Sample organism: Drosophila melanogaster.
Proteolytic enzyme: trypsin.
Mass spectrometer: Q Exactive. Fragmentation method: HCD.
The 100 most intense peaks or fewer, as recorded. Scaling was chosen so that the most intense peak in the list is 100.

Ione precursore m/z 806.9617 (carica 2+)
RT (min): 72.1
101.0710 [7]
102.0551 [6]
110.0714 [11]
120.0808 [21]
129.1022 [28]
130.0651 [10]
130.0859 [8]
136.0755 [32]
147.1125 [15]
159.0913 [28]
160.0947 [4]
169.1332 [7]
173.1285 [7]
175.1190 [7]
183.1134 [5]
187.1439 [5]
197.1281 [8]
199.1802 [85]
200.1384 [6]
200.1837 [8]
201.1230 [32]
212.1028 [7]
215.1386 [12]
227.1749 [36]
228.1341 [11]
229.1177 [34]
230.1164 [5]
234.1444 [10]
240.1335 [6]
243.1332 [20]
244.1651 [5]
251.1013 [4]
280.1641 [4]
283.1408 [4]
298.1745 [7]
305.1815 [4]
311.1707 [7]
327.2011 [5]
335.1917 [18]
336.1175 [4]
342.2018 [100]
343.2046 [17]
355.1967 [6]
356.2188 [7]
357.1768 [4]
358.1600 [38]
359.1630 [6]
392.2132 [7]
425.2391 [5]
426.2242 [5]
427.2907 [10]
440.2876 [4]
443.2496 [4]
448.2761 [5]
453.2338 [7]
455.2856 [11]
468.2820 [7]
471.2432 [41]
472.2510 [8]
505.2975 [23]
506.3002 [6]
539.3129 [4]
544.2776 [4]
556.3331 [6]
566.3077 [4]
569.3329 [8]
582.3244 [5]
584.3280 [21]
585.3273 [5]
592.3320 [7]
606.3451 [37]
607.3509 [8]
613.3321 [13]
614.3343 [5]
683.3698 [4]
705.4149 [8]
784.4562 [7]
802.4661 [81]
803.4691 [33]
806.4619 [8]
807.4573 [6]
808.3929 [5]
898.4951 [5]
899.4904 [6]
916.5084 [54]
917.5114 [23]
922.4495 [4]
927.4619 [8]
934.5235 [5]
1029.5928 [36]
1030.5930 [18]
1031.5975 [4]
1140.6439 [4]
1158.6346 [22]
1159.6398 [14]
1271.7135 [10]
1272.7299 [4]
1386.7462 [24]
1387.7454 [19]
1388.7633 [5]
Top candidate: IIDLEINPVTGLTSK, probability 99%
Formula: C72H125N17O24; Mass error: +0.3 ppm; Bonds covered: 13 of 14; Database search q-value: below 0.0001; From protein: Cytochrome c oxidase subunit 4 (COX4, Q9VIQ8); Residues: 158-172; Organism: Drosophila melanogaster; Neutral mass: 1611.909 Da; Residues whose order the peaks leave open: none
Peak assignments:
  342.20 b3
  199.18 a2
  802.47 y8
  916.51 y9
  471.24 int(IDLE)
  358.16 int(DLE)
  606.35 y6
  227.17 b2
  1029.59 y10
  229.12 int(ID)
  803.47 y8 isotope
  201.12 int(VT)
  129.10 y1-H2O
  1386.75 y13
  505.30 y5
  917.51 y9 isotope
  1158.63 y11
  584.33 b5
  243.13 int(LE)
  1387.75 y13 isotope
  335.19 y3
  1030.59 y10 isotope
  343.20 b3 isotope
  147.11 y1
  1159.64 y11 isotope
  215.14 int(LT)
  228.13 int(IN)
  455.29 b4
  234.14 y2
  427.29 a4
  1271.71 y12
  607.35 y6 isotope
  472.25 int(IDLE) isotope
  197.13 int(PV)
  130.09 y1-NH3
  200.18 a2 isotope
  705.41 y7
  173.13 int(VT-CO)
  212.10 int(NP)
  169.13 int(PV-CO)
  468.28 int(PVTGL)
  298.17 int(PVT)
  784.46 y8-H2O
  356.22 int(LEI)
  311.17 int(NPV)
  102.06 imm(E)
  556.33 a5
  200.14 int(IN-CO)
  355.20 int(PVTG)
  359.16 int(DLE) isotope
  899.49 y9-NH3
  506.30 y5 isotope
  898.50 y9-H2O
  448.28 y4
  585.33 b5 isotope
  187.14 int(LT-CO)
  183.11 int(VT-H2O)
  357.18 int(EIN)
  280.16 int(PVT-H2O)
  1031.60 y10 2nd isotope